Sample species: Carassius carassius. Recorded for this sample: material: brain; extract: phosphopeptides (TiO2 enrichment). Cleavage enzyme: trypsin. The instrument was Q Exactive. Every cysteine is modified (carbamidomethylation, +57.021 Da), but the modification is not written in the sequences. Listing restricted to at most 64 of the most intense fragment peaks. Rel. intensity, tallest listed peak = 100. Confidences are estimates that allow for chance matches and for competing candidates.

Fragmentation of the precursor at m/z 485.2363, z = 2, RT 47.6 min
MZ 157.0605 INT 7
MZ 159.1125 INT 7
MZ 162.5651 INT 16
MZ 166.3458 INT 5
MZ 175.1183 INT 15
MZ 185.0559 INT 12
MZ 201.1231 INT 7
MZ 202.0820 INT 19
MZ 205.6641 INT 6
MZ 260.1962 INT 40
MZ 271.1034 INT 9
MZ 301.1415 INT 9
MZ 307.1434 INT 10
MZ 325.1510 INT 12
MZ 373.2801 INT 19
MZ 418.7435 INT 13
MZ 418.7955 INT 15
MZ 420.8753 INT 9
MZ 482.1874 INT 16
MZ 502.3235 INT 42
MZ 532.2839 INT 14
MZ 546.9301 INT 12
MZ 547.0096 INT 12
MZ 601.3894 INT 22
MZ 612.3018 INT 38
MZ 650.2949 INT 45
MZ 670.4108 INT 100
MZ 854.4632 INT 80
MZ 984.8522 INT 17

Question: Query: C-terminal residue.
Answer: Lysine, i.e. K.

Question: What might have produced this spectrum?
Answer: SNS(ph)VEIIK
Est. probability: 0.98
Runners-up: none

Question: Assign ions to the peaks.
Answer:
185.0559 → b2-NH3
202.0820 → b2
260.1962 → y2
271.1034 → b3-H3PO4
373.2801 → y3
502.3235 → y4
601.3894 → y5
612.3018 → b6-H3PO4
670.4108 → y6-H3PO4

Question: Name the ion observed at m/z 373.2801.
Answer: The annotation at m/z 373.2801 is y3, which stands for the last 3 residues (IIK), charge 1+.

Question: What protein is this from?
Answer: APC membrane recruitment protein 2-like (LOC113054475, A0A6P6KU62, Carassius auratus), residues 184 to 191 (not unique: other genes encoding it, 1).